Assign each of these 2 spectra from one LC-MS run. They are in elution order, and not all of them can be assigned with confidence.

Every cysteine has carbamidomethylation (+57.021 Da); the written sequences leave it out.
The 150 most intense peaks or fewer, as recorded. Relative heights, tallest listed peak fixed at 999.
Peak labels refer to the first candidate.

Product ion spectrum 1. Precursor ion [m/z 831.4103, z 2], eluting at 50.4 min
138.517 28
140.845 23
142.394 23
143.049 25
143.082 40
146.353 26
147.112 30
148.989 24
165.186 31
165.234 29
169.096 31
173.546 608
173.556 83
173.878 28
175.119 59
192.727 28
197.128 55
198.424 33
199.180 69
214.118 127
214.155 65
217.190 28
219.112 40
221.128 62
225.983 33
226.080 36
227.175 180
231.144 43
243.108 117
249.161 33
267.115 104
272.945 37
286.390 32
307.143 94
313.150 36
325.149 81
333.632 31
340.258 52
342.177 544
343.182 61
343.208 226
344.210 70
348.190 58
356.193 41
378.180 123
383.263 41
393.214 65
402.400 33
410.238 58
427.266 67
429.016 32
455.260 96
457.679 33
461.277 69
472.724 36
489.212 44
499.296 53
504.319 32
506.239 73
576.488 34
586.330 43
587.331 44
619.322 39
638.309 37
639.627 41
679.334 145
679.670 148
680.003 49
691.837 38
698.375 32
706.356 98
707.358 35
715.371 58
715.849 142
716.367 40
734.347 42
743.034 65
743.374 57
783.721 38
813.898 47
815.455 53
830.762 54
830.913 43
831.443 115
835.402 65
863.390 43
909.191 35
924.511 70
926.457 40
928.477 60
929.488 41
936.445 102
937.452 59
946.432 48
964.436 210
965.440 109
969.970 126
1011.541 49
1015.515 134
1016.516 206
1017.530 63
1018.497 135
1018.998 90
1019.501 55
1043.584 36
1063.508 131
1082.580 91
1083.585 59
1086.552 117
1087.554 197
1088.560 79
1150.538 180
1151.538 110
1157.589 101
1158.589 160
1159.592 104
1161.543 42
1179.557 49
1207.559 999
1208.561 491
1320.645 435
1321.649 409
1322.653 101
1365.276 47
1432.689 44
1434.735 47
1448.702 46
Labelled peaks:
  147.112 y1 +K
  307.143 y2 +C
  378.180 y3 +A
  506.239 y4 +Q
  619.322 y5 +L
  734.347 y6 +S(+27.99)
  863.390 y7 +E
  964.436 y8 +T
  1063.508 y9 +V
  1150.538 y10 +S
  1207.559 y11 +G
  1320.645 y12 +I
  1448.702 y13 +Q
  214.118 b2 +VN
  342.177 b3 +Q
  455.260 b4 +I
  698.375 b7 +GSV
  928.477 b9 +TE
  489.212 y4-NH3
  946.432 y8-H2O
  715.849 y13-H2O²⁺
  325.149 b3-NH3
  427.266 a4
  356.193 NQI internal
  343.182 b3 isotope
  929.488 b9 isotope
  965.440 y8 isotope
  1151.538 y10 isotope
  1208.561 y11 isotope
  1321.649 y12 isotope
  1322.653 y12 2nd isotope
Candidate: VNQIGSVTES(+27.99)LQACK (about even); or VNQIGSVTES(+27.99)IQACK (about even); or VNQIGSVT(+27.99)ESLQACK (less likely)

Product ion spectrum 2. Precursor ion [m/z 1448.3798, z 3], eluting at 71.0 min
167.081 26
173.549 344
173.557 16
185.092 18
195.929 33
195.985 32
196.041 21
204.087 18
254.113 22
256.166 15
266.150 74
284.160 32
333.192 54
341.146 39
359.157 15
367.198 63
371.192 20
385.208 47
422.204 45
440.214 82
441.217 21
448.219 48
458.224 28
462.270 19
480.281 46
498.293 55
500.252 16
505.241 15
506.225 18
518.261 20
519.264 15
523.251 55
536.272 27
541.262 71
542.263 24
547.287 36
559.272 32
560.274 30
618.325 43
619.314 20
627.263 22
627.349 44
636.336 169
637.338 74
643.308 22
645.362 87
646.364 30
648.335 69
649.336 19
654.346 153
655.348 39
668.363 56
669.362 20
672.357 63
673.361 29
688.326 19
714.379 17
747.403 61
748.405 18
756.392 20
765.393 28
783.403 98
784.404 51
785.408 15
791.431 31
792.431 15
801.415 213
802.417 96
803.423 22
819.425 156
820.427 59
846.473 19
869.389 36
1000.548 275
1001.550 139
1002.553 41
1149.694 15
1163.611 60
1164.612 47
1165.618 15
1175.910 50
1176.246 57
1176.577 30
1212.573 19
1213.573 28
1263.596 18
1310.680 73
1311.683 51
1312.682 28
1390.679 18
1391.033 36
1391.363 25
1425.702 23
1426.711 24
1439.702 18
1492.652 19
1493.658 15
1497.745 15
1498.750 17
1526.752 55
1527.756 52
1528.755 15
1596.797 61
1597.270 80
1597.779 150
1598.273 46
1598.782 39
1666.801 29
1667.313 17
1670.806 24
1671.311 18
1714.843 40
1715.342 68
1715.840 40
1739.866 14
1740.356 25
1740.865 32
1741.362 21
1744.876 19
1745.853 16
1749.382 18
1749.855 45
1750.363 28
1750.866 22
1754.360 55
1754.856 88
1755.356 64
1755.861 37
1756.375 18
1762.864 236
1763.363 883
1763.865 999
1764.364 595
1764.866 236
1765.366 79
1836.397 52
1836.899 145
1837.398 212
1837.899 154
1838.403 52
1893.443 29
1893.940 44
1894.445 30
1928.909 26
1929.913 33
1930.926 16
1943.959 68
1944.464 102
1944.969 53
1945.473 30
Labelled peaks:
  333.192 y2 +WK
  448.219 y3 +D
  547.287 y4 +V
  648.335 y5 +T
  747.403 y6 +V
  846.473 y7 +V
  1000.548 y9 +PG
  1163.611 y10 +Y
  1310.680 y11 +F
  1425.702 y12 +D
  1526.752 y13 +T
  1928.909 y16 +CT(+27.99)I
  1762.864 y31²⁺
  1836.397 y32²⁺ +F
  359.157 b4
  458.224 b5 +V
  559.272 b6 +T
  672.357 b7 +L
  819.425 b8 +F
  1754.360 y31-NH3²⁺
  254.113 b3-H2O
  341.146 b4-H2O
  440.214 b5-H2O
  541.262 b6-H2O
  654.346 b7-H2O
  801.415 b8-H2O
  791.431 a8
  256.166 GVV internal
  266.150 PSV-H2O internal
  284.160 PSV internal
  371.192 SPSV internal
  385.208 PSVT internal
  498.293 PSVTL internal
  627.263 PPSSEE internal
  645.362 PSVTLF internal
  441.217 b5-H2O isotope
  542.263 b6-H2O isotope
  646.364 PSVTLF internal isotope
  649.336 y5 isotope
  655.348 b7-H2O isotope
  673.361 b7 isotope
  748.405 y6 isotope
  792.431 a8 isotope
  802.417 b8-H2O isotope
  803.423 b8-H2O 2nd isotope
  820.427 b8 isotope
  1001.550 y9 isotope
  1002.553 y9 2nd isotope
  1164.612 y10 isotope
  1165.618 y10 2nd isotope
  1311.683 y11 isotope
  1312.682 y11 2nd isotope
  1426.711 y12 isotope
  1527.756 y13 isotope
  1528.755 y13 2nd isotope
  1754.856 y31-NH3²⁺ isotope
  1755.356 y31-NH3²⁺ 2nd isotope
  1755.861 y31-NH3²⁺ 3rd isotope
  1763.363 y31²⁺ isotope
  1763.865 y31²⁺ 2nd isotope
  1764.364 y31²⁺ 3rd isotope
  1836.899 y32²⁺ isotope
  1837.398 y32²⁺ 2nd isotope
  1837.899 y32²⁺ 3rd isotope
  1929.913 y16 isotope
  1930.926 y16 2nd isotope
Candidate: SSPSVTLFPPSSEELETNKATLVCT(+27.99)ITDFYPGVVTVDWK (less likely)

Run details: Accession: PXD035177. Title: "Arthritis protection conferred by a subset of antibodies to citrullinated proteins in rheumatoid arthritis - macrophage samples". Sample from Mus musculus. Recorded for this sample: material: macrophage protein extract; treatment: LPS stimulation overnight; dose: 500 ng/ml LPS; extract: immunoprecipitation with biotinylated monoclonal antibody. Enzyme: trypsin. MS/MS on Orbitrap Fusion Lumos, fragmentation by HCD.